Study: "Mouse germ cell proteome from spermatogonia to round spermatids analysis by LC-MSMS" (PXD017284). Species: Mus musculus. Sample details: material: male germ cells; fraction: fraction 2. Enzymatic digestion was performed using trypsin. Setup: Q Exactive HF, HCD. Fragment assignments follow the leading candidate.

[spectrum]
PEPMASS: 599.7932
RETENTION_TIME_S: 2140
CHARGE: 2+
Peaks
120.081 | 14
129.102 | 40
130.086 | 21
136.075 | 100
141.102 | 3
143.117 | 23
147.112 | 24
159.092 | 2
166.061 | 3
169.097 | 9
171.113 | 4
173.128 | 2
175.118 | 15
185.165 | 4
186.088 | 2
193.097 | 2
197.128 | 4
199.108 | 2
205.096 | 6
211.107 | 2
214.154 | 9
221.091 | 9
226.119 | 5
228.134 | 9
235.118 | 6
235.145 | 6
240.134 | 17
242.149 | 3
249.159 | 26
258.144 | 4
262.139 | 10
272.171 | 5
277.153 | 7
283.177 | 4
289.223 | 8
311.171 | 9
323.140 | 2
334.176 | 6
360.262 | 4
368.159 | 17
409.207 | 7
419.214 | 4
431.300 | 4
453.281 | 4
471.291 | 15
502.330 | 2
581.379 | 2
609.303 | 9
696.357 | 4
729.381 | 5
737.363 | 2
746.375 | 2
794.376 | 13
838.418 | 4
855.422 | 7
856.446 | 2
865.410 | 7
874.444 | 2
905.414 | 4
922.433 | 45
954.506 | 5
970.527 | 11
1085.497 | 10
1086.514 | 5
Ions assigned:
| m/z | ion |
|---|---|
| 136.075 | Y immonium |
| 922.433 | y9 |
| 249.159 | a2 |
| 175.118 | y1 |
| 120.081 | F immonium |
| 794.376 | y7 |
| 1085.497 | y10 |
| 221.091 | int. YG |
| 609.303 | y5 |
| 865.410 | y8 |
| 277.153 | b2 |
| 334.176 | b3 |
| 905.414 | y9-17 |
| 193.097 | int. YG-28 |
| 737.363 | y6 |
| 186.088 | int. GQ |
Leading candidate: IYGAGQSFAER, confident
Modified residues: none | Calculated monoisotopic mass: 1197.5778 Da | Precursor error: -5.0 ppm | Matched intensity: 44% | Bond coverage: 7 of 10 | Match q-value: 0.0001 | Species: Mus musculus | Order not fixed by the main ion series: S7-E10